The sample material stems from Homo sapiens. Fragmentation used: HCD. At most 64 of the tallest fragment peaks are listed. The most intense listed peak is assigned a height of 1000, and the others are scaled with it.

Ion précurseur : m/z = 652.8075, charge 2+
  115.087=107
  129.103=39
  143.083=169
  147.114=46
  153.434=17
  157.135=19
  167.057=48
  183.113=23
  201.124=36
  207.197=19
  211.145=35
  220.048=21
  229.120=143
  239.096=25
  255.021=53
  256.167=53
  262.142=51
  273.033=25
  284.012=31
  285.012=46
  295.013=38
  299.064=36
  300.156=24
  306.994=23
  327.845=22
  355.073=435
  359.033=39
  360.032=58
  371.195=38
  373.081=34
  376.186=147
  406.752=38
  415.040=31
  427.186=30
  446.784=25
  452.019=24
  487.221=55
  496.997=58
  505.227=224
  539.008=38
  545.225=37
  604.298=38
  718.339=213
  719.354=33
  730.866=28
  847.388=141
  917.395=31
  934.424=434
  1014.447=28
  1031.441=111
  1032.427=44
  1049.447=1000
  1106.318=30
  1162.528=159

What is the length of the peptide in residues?
It has 12 residues.

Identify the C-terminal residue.
Lysine, written K.

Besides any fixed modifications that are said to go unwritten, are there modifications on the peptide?
No, there is none to report.

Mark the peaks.
147.114 = y1 +K; 262.142 = y2 +D; 376.186 = y3 +N; 505.227 = y4 +E; 604.298 = y5 +V; 718.339 = y6 +N; 847.388 = y7 +E; 934.424 = y8 +S; 1049.447 = y9 +D; 1162.528 = y10 +I; 143.083 = b2 +AA; 256.167 = b3 +I; 371.195 = b4 +D; 129.103 = y1-H2O; 487.221 = y4-H2O; 917.395 = y8-NH3; 1031.441 = y9-H2O; 1032.427 = y9-NH3; 115.087 = a2; 201.124 = int ID-CO; 229.120 = int ID; 300.156 = int AID

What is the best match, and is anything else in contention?
AAIDSENVENDK - 0.99

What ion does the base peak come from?
That peak, m/z 1049.447, is y9: the last 9 residues (DSENVENDK), charge 1+.

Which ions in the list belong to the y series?
y1, y2, y3, y4, y5, y6, y7, y8, y9 and y10.